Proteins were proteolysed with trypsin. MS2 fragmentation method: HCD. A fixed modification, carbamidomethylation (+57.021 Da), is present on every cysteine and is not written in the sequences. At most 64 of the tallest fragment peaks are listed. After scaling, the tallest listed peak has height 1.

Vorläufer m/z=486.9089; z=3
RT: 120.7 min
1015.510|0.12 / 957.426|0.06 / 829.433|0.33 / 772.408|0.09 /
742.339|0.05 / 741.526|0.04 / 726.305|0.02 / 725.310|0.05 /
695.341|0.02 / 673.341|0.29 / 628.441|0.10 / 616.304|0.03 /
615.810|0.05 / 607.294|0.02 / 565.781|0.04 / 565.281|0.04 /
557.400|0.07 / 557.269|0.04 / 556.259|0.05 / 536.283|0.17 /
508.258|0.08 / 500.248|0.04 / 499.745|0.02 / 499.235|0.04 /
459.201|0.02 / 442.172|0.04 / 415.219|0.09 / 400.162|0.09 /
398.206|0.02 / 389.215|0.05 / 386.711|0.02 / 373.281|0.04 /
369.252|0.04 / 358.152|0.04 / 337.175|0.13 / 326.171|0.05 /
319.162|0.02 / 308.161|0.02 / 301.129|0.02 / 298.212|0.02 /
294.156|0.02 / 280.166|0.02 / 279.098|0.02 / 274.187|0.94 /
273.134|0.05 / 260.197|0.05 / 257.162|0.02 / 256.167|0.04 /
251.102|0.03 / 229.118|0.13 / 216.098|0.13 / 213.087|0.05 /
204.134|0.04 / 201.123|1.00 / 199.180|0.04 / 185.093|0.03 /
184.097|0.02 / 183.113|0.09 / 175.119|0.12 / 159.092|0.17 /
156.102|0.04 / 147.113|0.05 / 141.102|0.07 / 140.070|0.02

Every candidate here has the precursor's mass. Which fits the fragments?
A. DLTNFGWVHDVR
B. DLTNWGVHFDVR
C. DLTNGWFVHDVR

DLTNWGVHFDVR, option B.

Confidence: 99%
Peak identities:
ion	m/z
Imm-W	159.092
y1	175.119
a2	201.123
int. TN	216.098
b2	229.118
y2-NH3	257.162
int. NW-CO	273.134
y2	274.187
int. GVH	294.156
int. NW	301.129
y5++	337.175
int. NWG	358.152
y6++	386.711
y3	389.215
int. HFD	400.162
y7++	415.219
int. TNWG	459.201
y8-NH3++	499.745
y8++	508.258
y4	536.283
y9++	565.281
y9++ iso1	565.781
y10-NH3++	607.294
y10++	615.810
y5	673.341
y6	772.408
y7	829.433
y8	1015.510